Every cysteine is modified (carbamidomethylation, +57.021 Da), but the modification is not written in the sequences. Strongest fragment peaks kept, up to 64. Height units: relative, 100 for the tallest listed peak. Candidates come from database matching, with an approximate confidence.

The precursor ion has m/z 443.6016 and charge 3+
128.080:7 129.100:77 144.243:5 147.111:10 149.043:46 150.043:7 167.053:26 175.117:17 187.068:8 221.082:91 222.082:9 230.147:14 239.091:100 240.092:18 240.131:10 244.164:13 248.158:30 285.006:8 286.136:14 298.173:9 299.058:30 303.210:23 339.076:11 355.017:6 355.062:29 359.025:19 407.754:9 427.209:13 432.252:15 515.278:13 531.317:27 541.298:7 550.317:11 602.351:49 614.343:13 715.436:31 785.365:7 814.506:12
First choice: TKEGVVLAVEKR [0.99]
Chemical formula: C58H105N17O18 | Calculated mass: 1327.7823 Da | Error: +0.5 ppm | Intensity explained: 29% | Cleavages seen: 8 of 11 | Measured neutral mass: 1327.783 Da | Residues the ladder does not order: T1-K2, E3-V5
Annotated peaks: {"y1+": 175.117, "b2+": 230.147, "int(EGV)": 286.136, "y2+": 303.210, "y7++": 407.754, "y3+": 432.252, "b5+": 515.278, "y4+": 531.317, "y10++": 550.317, "y5+": 602.351, "b6+": 614.343, "y6+": 715.436, "y7+": 814.506}

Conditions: The sample comes from Arabidopsis thaliana. Proteins were digested with trypsin. These are HCD spectra acquired on Orbitrap Exploris 480.